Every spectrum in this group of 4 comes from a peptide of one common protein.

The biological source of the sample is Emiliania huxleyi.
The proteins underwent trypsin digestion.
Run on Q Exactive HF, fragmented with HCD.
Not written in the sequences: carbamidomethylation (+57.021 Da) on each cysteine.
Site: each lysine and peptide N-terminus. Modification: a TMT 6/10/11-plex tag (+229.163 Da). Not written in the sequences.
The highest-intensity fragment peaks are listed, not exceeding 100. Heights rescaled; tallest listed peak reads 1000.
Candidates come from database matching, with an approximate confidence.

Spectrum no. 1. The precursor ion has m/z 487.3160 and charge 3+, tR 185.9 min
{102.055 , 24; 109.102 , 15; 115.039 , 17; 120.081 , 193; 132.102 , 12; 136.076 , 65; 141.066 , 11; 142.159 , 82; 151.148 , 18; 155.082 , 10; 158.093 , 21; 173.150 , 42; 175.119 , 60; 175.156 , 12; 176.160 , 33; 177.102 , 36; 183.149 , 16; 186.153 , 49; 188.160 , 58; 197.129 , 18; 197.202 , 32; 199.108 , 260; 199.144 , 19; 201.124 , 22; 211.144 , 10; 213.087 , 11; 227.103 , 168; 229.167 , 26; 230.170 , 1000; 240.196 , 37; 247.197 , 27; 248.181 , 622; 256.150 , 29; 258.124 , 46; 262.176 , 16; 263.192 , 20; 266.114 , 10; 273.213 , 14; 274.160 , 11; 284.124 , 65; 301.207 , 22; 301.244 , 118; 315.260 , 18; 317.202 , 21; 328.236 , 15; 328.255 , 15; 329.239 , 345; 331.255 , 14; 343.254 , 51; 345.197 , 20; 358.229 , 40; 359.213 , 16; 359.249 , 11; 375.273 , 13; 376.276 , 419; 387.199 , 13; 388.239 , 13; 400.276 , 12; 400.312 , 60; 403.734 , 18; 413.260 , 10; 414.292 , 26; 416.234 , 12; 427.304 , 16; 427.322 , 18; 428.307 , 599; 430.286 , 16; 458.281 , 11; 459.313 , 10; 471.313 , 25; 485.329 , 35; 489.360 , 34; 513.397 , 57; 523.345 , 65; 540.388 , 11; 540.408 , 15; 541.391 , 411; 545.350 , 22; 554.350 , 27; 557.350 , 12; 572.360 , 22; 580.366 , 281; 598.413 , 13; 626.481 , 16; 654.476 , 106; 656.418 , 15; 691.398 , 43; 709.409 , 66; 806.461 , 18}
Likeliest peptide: VVILPEGFK
Confidence: very high
Next best: none close
Assignments: 102.06 immonium E, 120.08 immonium F, 183.15 int(LP-CO), 199.11 int(PE-CO), 211.14 int(LP), 227.10 int(PE), 230.17 cleaved tag, 262.18 y2^2, 266.11 int(PEG-H2O), 284.12 int(PEG), 301.24 a1, 329.24 b1, 359.25 y1-NH3, 376.28 y1, 400.31 a2, 403.73 y5^2, 428.31 b2, 513.40 a3, 523.35 y2, 541.39 b3, 557.35 y8-H2O^2, 580.37 y3, 626.48 a4, 654.48 b4, 691.40 y4-H2O, 709.41 y4, 806.46 y5

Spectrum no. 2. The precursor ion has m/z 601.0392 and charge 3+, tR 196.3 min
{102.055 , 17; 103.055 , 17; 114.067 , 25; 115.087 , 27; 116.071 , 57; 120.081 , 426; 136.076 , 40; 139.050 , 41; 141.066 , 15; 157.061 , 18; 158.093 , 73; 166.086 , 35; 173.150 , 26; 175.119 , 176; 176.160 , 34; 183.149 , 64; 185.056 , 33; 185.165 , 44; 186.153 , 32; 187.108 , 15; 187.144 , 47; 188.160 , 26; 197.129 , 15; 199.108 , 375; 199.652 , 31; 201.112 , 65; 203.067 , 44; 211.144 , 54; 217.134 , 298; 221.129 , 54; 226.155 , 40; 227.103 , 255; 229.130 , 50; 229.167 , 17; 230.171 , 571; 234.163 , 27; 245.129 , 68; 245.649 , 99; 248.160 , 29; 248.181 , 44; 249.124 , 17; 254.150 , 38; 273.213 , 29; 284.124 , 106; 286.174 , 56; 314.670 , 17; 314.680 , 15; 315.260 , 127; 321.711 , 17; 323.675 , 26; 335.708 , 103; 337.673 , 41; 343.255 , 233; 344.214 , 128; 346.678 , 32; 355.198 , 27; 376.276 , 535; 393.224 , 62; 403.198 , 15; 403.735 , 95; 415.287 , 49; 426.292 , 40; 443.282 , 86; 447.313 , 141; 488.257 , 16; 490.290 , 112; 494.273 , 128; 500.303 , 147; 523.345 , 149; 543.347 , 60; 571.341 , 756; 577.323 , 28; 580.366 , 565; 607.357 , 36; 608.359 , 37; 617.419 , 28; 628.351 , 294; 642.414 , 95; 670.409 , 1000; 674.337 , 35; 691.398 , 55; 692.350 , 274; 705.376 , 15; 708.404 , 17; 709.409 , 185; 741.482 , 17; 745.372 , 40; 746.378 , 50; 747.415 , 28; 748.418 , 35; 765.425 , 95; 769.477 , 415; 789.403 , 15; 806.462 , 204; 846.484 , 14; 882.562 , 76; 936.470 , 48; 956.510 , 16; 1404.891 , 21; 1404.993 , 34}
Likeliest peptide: NVGAVVILPEGFK
Confidence: very high
Next best: none close
Assignments: 102.06 immonium E, 120.08 immonium F, 183.15 int(LP-CO), 199.11 int(PE-CO), 211.14 int(LP), 227.10 int(PE), 230.17 cleaved tag, 284.12 int(PEG), 344.21 b1, 376.28 y1, 403.74 y5^2, 415.29 a2, 443.28 b2, 500.30 b3, 523.35 y2, 543.35 a4, 571.34 b4, 580.37 y3, 642.41 a5, 670.41 b5, 691.40 y4-H2O, 709.41 y4, 741.48 a6, 769.48 b6, 806.46 y5, 882.56 b7

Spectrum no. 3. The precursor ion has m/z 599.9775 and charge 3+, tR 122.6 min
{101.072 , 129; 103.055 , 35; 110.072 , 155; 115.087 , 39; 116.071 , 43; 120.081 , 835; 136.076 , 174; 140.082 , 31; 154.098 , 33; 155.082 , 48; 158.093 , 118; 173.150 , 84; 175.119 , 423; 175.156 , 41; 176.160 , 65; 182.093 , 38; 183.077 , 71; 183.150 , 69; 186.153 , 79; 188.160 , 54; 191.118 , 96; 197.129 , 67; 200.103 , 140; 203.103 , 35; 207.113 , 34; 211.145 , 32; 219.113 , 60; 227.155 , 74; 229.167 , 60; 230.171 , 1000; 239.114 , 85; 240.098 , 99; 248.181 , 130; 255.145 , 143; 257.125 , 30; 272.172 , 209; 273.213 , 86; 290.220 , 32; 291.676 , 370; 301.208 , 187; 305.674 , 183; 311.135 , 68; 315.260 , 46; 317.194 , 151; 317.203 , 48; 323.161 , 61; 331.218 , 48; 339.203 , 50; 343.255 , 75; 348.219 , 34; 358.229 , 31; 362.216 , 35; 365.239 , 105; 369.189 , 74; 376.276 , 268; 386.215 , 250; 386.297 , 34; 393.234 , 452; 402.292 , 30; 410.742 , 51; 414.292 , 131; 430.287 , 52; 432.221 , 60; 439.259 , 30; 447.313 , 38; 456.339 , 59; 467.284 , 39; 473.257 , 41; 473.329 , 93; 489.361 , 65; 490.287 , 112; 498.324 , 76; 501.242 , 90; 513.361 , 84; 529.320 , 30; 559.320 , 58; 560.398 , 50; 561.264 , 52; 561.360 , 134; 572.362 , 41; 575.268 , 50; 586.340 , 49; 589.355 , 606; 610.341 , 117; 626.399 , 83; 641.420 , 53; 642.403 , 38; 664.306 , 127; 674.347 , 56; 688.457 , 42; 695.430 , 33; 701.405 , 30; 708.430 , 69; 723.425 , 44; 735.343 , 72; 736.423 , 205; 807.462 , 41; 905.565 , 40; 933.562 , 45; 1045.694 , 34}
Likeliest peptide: YPVFAQQAYDNPR
Confidence: very high
Next best: none close
Assignments: 101.07 immonium Q, 120.08 immonium F, 136.08 immonium Y, 158.09 y1-NH3, 175.12 y1, 230.17 cleaved tag, 255.15 y2-NH3, 272.17 y2, 365.24 a1, 369.19 y3-NH3, 386.22 y3, 393.23 b1, 490.29 b2, 501.24 y4, 561.36 a3, 589.36 b3, 664.31 y5, 708.43 a4, 735.34 y6, 736.42 b4, 807.46 b5

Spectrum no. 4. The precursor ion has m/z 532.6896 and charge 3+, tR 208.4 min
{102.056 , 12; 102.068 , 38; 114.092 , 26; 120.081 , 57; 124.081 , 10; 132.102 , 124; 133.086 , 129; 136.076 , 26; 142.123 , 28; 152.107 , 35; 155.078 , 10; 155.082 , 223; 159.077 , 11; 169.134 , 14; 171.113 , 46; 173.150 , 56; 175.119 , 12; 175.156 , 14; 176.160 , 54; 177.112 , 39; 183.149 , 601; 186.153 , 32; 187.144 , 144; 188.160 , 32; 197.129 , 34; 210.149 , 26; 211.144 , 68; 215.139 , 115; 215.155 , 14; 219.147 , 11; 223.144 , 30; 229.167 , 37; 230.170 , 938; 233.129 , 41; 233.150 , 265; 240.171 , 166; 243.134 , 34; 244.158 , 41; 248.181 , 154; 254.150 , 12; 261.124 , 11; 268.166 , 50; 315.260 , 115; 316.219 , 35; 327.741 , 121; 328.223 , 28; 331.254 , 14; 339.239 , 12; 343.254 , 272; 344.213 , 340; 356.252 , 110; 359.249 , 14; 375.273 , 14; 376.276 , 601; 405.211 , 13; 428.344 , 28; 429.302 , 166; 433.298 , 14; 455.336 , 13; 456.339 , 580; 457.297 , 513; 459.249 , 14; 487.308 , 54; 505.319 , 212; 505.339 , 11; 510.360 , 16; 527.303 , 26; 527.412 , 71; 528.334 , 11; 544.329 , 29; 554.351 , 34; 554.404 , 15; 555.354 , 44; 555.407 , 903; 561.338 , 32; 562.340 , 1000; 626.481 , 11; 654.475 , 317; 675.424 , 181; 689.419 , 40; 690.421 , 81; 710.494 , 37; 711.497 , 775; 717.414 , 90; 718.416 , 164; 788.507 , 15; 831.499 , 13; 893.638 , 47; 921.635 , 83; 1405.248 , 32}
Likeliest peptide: ILVVGPILGEK
Confidence: very high
Next best: none close
Assignments: 102.06 immonium E, 155.08 int(GP), 171.11 int(LG), 183.15 int(PI-CO), 211.14 int(PI), 230.17 cleaved tag, 244.16 y2-H2O^2, 254.15 int(VGP), 268.17 int(GPI), 315.26 a1, 343.25 b1, 359.25 y1-NH3, 376.28 y1, 428.34 a2, 456.34 b2, 487.31 y2-H2O, 505.32 y2, 527.41 a3, 544.33 y3-H2O, 555.41 b3, 562.34 y3, 626.48 a4, 654.48 b4, 675.42 y4, 711.50 b5, 788.51 y5, 893.64 a7, 921.64 b7

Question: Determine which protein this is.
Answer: Cytochrome f (petA, Q4G3D7).

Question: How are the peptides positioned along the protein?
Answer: YPVFAQQAYDNPR (29-41), NVGAVVILPEGFK (98-110), VVILPEGFK (102-110), ILVVGPILGEK (140-150).

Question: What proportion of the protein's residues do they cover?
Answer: They cover 37 of 312 residues (12%).